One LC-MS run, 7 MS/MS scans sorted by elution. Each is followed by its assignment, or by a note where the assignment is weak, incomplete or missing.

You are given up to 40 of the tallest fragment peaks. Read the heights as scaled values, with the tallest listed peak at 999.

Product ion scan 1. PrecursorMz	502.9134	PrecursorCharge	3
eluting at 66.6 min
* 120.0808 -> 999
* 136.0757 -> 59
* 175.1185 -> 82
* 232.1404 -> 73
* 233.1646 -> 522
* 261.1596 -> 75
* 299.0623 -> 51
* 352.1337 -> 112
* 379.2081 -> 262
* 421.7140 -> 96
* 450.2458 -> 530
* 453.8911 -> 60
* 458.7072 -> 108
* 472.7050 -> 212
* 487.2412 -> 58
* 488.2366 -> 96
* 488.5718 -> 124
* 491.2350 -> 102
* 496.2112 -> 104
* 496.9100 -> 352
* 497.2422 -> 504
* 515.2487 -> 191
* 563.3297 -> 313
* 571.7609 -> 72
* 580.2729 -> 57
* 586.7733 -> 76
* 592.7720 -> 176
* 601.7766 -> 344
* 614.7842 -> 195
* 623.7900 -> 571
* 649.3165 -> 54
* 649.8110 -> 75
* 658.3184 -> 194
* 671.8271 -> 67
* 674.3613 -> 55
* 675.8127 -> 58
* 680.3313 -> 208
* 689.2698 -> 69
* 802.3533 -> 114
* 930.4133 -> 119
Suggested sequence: FLSSTELQIAFGR plus a calcium ion in place of two protons (+37.947 Da), site not determined
Conf.: 90%
Fragment ions:
* 120.0808 -> 999 <imm. F>
* 136.0757 -> 59 <unassigned>
* 175.1185 -> 82 <y1+>
* 232.1404 -> 73 <y2+>
* 233.1646 -> 522 <a2+>
* 261.1596 -> 75 <b2+>
* 299.0623 -> 51 <unassigned>
* 352.1337 -> 112 <unassigned>
* 379.2081 -> 262 <y3+>
* 421.7140 -> 96 <unassigned>
* 450.2458 -> 530 <y4+>
* 453.8911 -> 60 <y12+++>
* 458.7072 -> 108 <unassigned>
* 472.7050 -> 212 <unassigned>
* 487.2412 -> 58 <unassigned>
* 488.2366 -> 96 <unassigned>
* 488.5718 -> 124 <unassigned>
* 491.2350 -> 102 <unassigned>
* 496.2112 -> 104 <unassigned>
* 496.9100 -> 352 <precursor-H2O+++>
* 497.2422 -> 504 <precursor-NH3+++>
* 515.2487 -> 191 <unassigned>
* 563.3297 -> 313 <y5+>
* 571.7609 -> 72 <y10-NH3++>
* 580.2729 -> 57 <y10++>
* 586.7733 -> 76 <unassigned>
* 592.7720 -> 176 <unassigned>
* 601.7766 -> 344 <unassigned>
* 614.7842 -> 195 <y11-H2O++>
* 623.7900 -> 571 <y11++>
* 649.3165 -> 54 <unassigned>
* 649.8110 -> 75 <unassigned>
* 658.3184 -> 194 <unassigned>
* 671.8271 -> 67 <unassigned>
* 674.3613 -> 55 <y6-NH3+>
* 675.8127 -> 58 <unassigned>
* 680.3313 -> 208 <y12++>
* 689.2698 -> 69 <unassigned>
* 802.3533 -> 114 <unassigned>
* 930.4133 -> 119 <unassigned>

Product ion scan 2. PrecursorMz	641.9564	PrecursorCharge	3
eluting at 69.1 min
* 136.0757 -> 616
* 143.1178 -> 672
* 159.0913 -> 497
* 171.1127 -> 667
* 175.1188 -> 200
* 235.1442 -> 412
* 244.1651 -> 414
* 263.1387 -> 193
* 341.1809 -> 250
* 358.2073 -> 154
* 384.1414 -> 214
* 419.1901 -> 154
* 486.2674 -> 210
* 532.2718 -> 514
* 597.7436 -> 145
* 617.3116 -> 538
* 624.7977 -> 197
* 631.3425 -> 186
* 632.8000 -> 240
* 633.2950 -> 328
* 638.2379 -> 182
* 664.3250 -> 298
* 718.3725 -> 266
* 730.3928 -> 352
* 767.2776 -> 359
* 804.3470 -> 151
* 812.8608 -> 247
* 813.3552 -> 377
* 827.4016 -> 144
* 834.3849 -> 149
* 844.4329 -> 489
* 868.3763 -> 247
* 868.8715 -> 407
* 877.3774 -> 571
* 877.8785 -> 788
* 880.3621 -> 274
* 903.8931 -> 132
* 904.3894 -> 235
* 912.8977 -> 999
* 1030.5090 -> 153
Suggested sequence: VAENAEELWNLMQNPK plus a calcium ion in place of two protons (+37.947 Da), site not determined
Conf.: 90%
Fragment ions:
* 136.0757 -> 616 <unassigned>
* 143.1178 -> 672 <a2+>
* 159.0913 -> 497 <imm. W>
* 171.1127 -> 667 <b2+>
* 175.1188 -> 200 <unassigned>
* 235.1442 -> 412 <unassigned>
* 244.1651 -> 414 <y2+>
* 263.1387 -> 193 <unassigned>
* 341.1809 -> 250 <y3-NH3+>
* 358.2073 -> 154 <y3+>
* 384.1414 -> 214 <unassigned>
* 419.1901 -> 154 <unassigned>
* 486.2674 -> 210 <y4+>
* 532.2718 -> 514 <unassigned>
* 597.7436 -> 145 <unassigned>
* 617.3116 -> 538 <y5+>
* 624.7977 -> 197 <unassigned>
* 631.3425 -> 186 <unassigned>
* 632.8000 -> 240 <unassigned>
* 633.2950 -> 328 <unassigned>
* 638.2379 -> 182 <unassigned>
* 664.3250 -> 298 <unassigned>
* 718.3725 -> 266 <unassigned>
* 730.3928 -> 352 <y6+>
* 767.2776 -> 359 <unassigned>
* 804.3470 -> 151 <y13-NH3++>
* 812.8608 -> 247 <y13++>
* 813.3552 -> 377 <y13++ M+1>
* 827.4016 -> 144 <y7-NH3+>
* 834.3849 -> 149 <unassigned>
* 844.4329 -> 489 <y7+>
* 868.3763 -> 247 <y14-H2O++>
* 868.8715 -> 407 <y14-NH3++>
* 877.3774 -> 571 <y14++>
* 877.8785 -> 788 <y14++ M+1>
* 880.3621 -> 274 <unassigned>
* 903.8931 -> 132 <y15-H2O++>
* 904.3894 -> 235 <y15-NH3++>
* 912.8977 -> 999 <y15++>
* 1030.5090 -> 153 <y8+>

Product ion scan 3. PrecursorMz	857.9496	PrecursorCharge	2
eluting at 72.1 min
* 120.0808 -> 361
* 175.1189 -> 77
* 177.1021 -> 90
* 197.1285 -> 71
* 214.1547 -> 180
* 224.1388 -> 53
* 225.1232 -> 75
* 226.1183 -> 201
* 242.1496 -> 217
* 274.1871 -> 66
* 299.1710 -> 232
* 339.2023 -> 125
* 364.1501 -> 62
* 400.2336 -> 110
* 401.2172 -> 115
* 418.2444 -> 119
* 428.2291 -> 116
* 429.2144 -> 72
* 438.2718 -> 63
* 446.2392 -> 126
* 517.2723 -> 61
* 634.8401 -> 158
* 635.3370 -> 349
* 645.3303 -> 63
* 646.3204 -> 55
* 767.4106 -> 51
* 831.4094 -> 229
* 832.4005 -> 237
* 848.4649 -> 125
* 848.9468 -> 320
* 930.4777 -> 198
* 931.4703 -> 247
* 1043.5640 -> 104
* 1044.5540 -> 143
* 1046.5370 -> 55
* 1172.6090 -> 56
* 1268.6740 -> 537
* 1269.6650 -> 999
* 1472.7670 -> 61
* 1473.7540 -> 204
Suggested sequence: QLGFPQIVWQ[Deamidated]NEVR
Conf.: 70%
Close rivals: QLGFPQ[Deamidated]IVWQNEVR (prob. 25%)
Fragment ions (first sequence):
* 120.0808 -> 361 <imm. F>
* 175.1189 -> 77 <y1+>
* 177.1021 -> 90 <unassigned>
* 197.1285 -> 71 <unassigned>
* 214.1547 -> 180 <a2+>
* 224.1388 -> 53 <b2-H2O+>
* 225.1232 -> 75 <b2-NH3+>
* 226.1183 -> 201 <int PQ>
* 242.1496 -> 217 <b2+>
* 274.1871 -> 66 <y2+>
* 299.1710 -> 232 <b3+>
* 339.2023 -> 125 <int PQI>
* 364.1501 -> 62 <unassigned>
* 400.2336 -> 110 <unassigned>
* 401.2172 -> 115 <unassigned>
* 418.2444 -> 119 <a4+>
* 428.2291 -> 116 <b4-H2O+>
* 429.2144 -> 72 <b4-NH3+>
* 438.2718 -> 63 <int PQIV>
* 446.2392 -> 126 <b4+>
* 517.2723 -> 61 <y4+>
* 634.8401 -> 158 <unassigned>
* 635.3370 -> 349 <y10++>
* 645.3303 -> 63 <unassigned>
* 646.3204 -> 55 <y5+>
* 767.4106 -> 51 <b7-NH3+>
* 831.4094 -> 229 <unassigned>
* 832.4005 -> 237 <y6+>
* 848.4649 -> 125 <unassigned>
* 848.9468 -> 320 <precursor-H2O++>
* 930.4777 -> 198 <unassigned>
* 931.4703 -> 247 <y7+>
* 1043.5640 -> 104 <unassigned>
* 1044.5540 -> 143 <y8+>
* 1046.5370 -> 55 <unassigned>
* 1172.6090 -> 56 <y9+>
* 1268.6740 -> 537 <unassigned>
* 1269.6650 -> 999 <y10+>
* 1472.7670 -> 61 <unassigned>
* 1473.7540 -> 204 <y12+>

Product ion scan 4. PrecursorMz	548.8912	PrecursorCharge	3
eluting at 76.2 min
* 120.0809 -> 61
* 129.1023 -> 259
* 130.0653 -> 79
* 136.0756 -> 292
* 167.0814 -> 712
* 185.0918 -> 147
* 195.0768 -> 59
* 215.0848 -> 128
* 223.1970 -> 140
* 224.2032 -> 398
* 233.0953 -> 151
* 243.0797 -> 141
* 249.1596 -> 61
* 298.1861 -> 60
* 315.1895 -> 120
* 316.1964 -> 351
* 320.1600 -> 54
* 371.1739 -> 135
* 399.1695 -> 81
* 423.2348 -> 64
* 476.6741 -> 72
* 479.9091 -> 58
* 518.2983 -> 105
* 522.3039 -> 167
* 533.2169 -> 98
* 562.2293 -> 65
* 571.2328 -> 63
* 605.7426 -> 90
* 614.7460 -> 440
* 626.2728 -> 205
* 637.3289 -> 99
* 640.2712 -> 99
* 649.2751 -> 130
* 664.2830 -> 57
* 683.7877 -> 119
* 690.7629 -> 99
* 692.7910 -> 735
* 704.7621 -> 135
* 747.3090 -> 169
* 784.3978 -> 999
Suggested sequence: EMGVYLDYIC[Carbamidomethyl]SGLS and a calcium ion in place of two protons (+37.947 Da), position not fixed by the fragments
Conf.: 40%
Fragment ions:
* 120.0809 -> 61 <unassigned>
* 129.1023 -> 259 <unassigned>
* 130.0653 -> 79 <unassigned>
* 136.0756 -> 292 <imm. Y>
* 167.0814 -> 712 <unassigned>
* 185.0918 -> 147 <unassigned>
* 195.0768 -> 59 <unassigned>
* 215.0848 -> 128 <unassigned>
* 223.1970 -> 140 <unassigned>
* 224.2032 -> 398 <unassigned>
* 233.0953 -> 151 <a2+>
* 243.0797 -> 141 <b2-H2O+>
* 249.1596 -> 61 <unassigned>
* 298.1861 -> 60 <unassigned>
* 315.1895 -> 120 <unassigned>
* 316.1964 -> 351 <unassigned>
* 320.1600 -> 54 <unassigned>
* 371.1739 -> 135 <unassigned>
* 399.1695 -> 81 <b4-H2O+>
* 423.2348 -> 64 <unassigned>
* 476.6741 -> 72 <unassigned>
* 479.9091 -> 58 <unassigned>
* 518.2983 -> 105 <unassigned>
* 522.3039 -> 167 <unassigned>
* 533.2169 -> 98 <unassigned>
* 562.2293 -> 65 <b5-H2O+>
* 571.2328 -> 63 <unassigned>
* 605.7426 -> 90 <unassigned>
* 614.7460 -> 440 <unassigned>
* 626.2728 -> 205 <unassigned>
* 637.3289 -> 99 <unassigned>
* 640.2712 -> 99 <unassigned>
* 649.2751 -> 130 <unassigned>
* 664.2830 -> 57 <unassigned>
* 683.7877 -> 119 <unassigned>
* 690.7629 -> 99 <unassigned>
* 692.7910 -> 735 <unassigned>
* 704.7621 -> 135 <unassigned>
* 747.3090 -> 169 <unassigned>
* 784.3978 -> 999 <unassigned>

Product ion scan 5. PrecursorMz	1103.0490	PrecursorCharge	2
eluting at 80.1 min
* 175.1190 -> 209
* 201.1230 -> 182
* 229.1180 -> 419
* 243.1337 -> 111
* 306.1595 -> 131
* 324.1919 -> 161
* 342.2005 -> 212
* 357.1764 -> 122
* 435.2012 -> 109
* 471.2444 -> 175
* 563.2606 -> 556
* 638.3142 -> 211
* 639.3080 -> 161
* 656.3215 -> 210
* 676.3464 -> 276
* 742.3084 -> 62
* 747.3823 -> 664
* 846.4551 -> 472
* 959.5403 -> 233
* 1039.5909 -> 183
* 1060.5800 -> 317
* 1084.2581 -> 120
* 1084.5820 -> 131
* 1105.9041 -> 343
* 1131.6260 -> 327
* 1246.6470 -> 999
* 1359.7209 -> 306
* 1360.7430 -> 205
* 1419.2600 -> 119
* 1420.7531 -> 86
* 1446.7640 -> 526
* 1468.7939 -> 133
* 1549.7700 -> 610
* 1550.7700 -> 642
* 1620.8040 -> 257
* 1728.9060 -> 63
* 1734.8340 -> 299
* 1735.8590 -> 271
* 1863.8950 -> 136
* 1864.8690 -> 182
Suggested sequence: EVIENACSIDATIVAIQEMR
Conf.: 99%
Formula: C92H157N25O33S2
Monoisotopic mass: 2204.0817 Da
Backbone bonds with an ion: 18 of 19
Fragment ions:
* 175.1190 -> 209 <y1+>
* 201.1230 -> 182 <a2+>
* 229.1180 -> 419 <b2+>
* 243.1337 -> 111 <int IE>
* 306.1595 -> 131 <y2+>
* 324.1919 -> 161 <b3-H2O+>
* 342.2005 -> 212 <b3+>
* 357.1764 -> 122 <int IEN>
* 435.2012 -> 109 <y3+>
* 471.2444 -> 175 <b4+>
* 563.2606 -> 556 <y4+>
* 638.3142 -> 211 <b6-H2O+>
* 639.3080 -> 161 <unassigned>
* 656.3215 -> 210 <b6+>
* 676.3464 -> 276 <y5+>
* 742.3084 -> 62 <b7-NH3+>
* 747.3823 -> 664 <y6+>
* 846.4551 -> 472 <y7+>
* 959.5403 -> 233 <y8+>
* 1039.5909 -> 183 <unassigned>
* 1060.5800 -> 317 <y9+>
* 1084.2581 -> 120 <unassigned>
* 1084.5820 -> 131 <unassigned>
* 1105.9041 -> 343 <unassigned>
* 1131.6260 -> 327 <y10+>
* 1246.6470 -> 999 <y11+>
* 1359.7209 -> 306 <y12+>
* 1360.7430 -> 205 <unassigned>
* 1419.2600 -> 119 <unassigned>
* 1420.7531 -> 86 <unassigned>
* 1446.7640 -> 526 <y13+>
* 1468.7939 -> 133 <unassigned>
* 1549.7700 -> 610 <y14+>
* 1550.7700 -> 642 <y14+ M+1>
* 1620.8040 -> 257 <y15+>
* 1728.9060 -> 63 <unassigned>
* 1734.8340 -> 299 <y16+>
* 1735.8590 -> 271 <unassigned>
* 1863.8950 -> 136 <y17+>
* 1864.8690 -> 182 <unassigned>

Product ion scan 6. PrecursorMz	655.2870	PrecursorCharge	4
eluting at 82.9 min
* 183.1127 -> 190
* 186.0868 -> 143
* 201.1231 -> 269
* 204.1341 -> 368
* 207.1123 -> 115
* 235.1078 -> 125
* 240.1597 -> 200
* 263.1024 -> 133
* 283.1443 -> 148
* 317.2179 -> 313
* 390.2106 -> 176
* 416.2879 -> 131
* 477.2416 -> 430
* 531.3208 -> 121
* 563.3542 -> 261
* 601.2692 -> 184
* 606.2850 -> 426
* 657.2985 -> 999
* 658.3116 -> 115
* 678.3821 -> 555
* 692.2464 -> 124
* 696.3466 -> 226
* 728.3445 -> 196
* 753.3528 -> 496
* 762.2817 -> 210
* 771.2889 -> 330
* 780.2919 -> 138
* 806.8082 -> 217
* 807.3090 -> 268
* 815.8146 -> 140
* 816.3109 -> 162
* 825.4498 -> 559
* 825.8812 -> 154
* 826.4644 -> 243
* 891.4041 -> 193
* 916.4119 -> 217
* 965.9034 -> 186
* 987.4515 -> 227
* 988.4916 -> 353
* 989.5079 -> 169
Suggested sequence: EVASGLMSSDDAAEASAYFDFVIGK and a calcium ion in place of two protons (+37.947 Da), position not fixed by the fragments
Conf.: 40%
Fragment ions:
* 183.1127 -> 190 <unassigned>
* 186.0868 -> 143 <unassigned>
* 201.1231 -> 269 <a2+>
* 204.1341 -> 368 <y2+>
* 207.1123 -> 115 <unassigned>
* 235.1078 -> 125 <unassigned>
* 240.1597 -> 200 <unassigned>
* 263.1024 -> 133 <unassigned>
* 283.1443 -> 148 <unassigned>
* 317.2179 -> 313 <y3+>
* 390.2106 -> 176 <unassigned>
* 416.2879 -> 131 <y4+>
* 477.2416 -> 430 <unassigned>
* 531.3208 -> 121 <unassigned>
* 563.3542 -> 261 <y5+>
* 601.2692 -> 184 <unassigned>
* 606.2850 -> 426 <unassigned>
* 657.2985 -> 999 <unassigned>
* 658.3116 -> 115 <unassigned>
* 678.3821 -> 555 <y6+>
* 692.2464 -> 124 <unassigned>
* 696.3466 -> 226 <unassigned>
* 728.3445 -> 196 <unassigned>
* 753.3528 -> 496 <unassigned>
* 762.2817 -> 210 <unassigned>
* 771.2889 -> 330 <unassigned>
* 780.2919 -> 138 <unassigned>
* 806.8082 -> 217 <unassigned>
* 807.3090 -> 268 <unassigned>
* 815.8146 -> 140 <unassigned>
* 816.3109 -> 162 <unassigned>
* 825.4498 -> 559 <y7+>
* 825.8812 -> 154 <unassigned>
* 826.4644 -> 243 <unassigned>
* 891.4041 -> 193 <unassigned>
* 916.4119 -> 217 <unassigned>
* 965.9034 -> 186 <y18++>
* 987.4515 -> 227 <unassigned>
* 988.4916 -> 353 <unassigned>
* 989.5079 -> 169 <unassigned>

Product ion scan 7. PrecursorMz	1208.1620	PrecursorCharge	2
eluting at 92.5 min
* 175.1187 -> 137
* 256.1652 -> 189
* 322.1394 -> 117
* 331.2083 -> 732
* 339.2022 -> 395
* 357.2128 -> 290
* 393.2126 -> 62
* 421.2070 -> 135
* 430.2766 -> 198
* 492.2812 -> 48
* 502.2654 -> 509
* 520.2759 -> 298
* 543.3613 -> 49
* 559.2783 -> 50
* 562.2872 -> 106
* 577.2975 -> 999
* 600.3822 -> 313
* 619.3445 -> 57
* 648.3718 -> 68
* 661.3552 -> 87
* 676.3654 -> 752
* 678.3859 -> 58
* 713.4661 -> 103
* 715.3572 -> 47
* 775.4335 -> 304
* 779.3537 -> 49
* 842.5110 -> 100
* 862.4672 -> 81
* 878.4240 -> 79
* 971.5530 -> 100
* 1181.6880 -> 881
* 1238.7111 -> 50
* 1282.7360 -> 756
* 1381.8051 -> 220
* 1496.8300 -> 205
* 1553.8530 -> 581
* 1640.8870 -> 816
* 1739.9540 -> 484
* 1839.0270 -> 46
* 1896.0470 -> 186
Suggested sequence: [Carbamyl]-LVTYGVVSGDVTPIEEIGLVGVR
Conf.: 90%
Formula: C108H179N27O35
Monoisotopic mass: 2414.3057 Da
Backbone bonds with an ion: 19 of 22
Fragment ions:
* 175.1187 -> 137 <y1+>
* 256.1652 -> 189 <b2+>
* 322.1394 -> 117 <int TYG>
* 331.2083 -> 732 <y3+>
* 339.2022 -> 395 <b3-H2O+>
* 357.2128 -> 290 <b3+>
* 393.2126 -> 62 <unassigned>
* 421.2070 -> 135 <int VTYG>
* 430.2766 -> 198 <y4+>
* 492.2812 -> 48 <a4+>
* 502.2654 -> 509 <b4-H2O+>
* 520.2759 -> 298 <b4+>
* 543.3613 -> 49 <y5+>
* 559.2783 -> 50 <unassigned>
* 562.2872 -> 106 <unassigned>
* 577.2975 -> 999 <b5+>
* 600.3822 -> 313 <y6+>
* 619.3445 -> 57 <unassigned>
* 648.3718 -> 68 <a6+>
* 661.3552 -> 87 <unassigned>
* 676.3654 -> 752 <b6+>
* 678.3859 -> 58 <unassigned>
* 713.4661 -> 103 <y7+>
* 715.3572 -> 47 <unassigned>
* 775.4335 -> 304 <b7+>
* 779.3537 -> 49 <unassigned>
* 842.5110 -> 100 <y8+>
* 862.4672 -> 81 <b8+>
* 878.4240 -> 79 <unassigned>
* 971.5530 -> 100 <y9+>
* 1181.6880 -> 881 <y11+>
* 1238.7111 -> 50 <unassigned>
* 1282.7360 -> 756 <y12+>
* 1381.8051 -> 220 <y13+>
* 1496.8300 -> 205 <y14+>
* 1553.8530 -> 581 <y15+>
* 1640.8870 -> 816 <y16+>
* 1739.9540 -> 484 <y17+>
* 1839.0270 -> 46 <y18+>
* 1896.0470 -> 186 <y19+>

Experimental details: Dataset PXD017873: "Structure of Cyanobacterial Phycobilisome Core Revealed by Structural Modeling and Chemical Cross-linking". The sample comes from Synechocystis sp. PCC 6803 substr. GT-S. Phycobilisome core was cross-linked with BS3-H12/D12 (10-, 50- or 100-fold excess), quenched with Tris, desalted and acetone precipitated. It was reduced with TCEP, alkylated with iodoacetamide and digested with Lys-C and trypsin, then analysed by LC-MS/MS on a Q Exactive HF. The enzyme used for digestion was trypsin. Data acquired on Q Exactive HF.